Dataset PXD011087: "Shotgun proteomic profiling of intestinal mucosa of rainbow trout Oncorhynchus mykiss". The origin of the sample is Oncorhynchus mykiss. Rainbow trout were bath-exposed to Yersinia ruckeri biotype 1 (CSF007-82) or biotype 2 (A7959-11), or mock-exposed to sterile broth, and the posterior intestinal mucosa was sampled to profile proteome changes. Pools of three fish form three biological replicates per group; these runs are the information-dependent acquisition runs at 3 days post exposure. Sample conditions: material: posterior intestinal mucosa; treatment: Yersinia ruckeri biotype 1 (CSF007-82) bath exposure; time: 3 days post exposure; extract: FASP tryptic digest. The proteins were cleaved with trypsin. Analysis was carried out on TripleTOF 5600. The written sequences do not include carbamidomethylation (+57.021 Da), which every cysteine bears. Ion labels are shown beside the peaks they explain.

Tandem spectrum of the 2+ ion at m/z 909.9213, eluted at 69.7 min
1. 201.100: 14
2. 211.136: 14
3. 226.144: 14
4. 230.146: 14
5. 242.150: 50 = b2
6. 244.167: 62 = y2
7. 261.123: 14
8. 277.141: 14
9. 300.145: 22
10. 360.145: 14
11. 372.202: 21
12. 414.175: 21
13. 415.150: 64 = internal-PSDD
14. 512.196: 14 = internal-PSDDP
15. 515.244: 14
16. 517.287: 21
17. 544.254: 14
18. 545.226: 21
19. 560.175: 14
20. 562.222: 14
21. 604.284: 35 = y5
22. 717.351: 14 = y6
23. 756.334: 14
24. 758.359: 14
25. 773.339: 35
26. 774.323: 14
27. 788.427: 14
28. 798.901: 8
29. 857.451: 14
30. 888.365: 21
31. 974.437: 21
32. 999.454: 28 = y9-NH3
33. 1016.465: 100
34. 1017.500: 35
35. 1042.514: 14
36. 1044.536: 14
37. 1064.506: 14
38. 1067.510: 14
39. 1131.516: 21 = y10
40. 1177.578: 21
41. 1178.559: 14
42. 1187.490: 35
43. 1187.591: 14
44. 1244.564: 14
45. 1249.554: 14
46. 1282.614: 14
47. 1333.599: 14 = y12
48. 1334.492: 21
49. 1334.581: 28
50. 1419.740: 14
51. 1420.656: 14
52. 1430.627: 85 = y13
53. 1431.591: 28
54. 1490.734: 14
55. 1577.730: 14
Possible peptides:
- LQFPSDDPMALMNDPK - 90%
Modified residues: none; Calculated monoisotopic mass: 1817.8328 Da; Backbone bonds with an ion: 7 of 15; Residues the ladder does not order: L1-Q2, S5-D6, D7-A10, M12-D14, P15-K16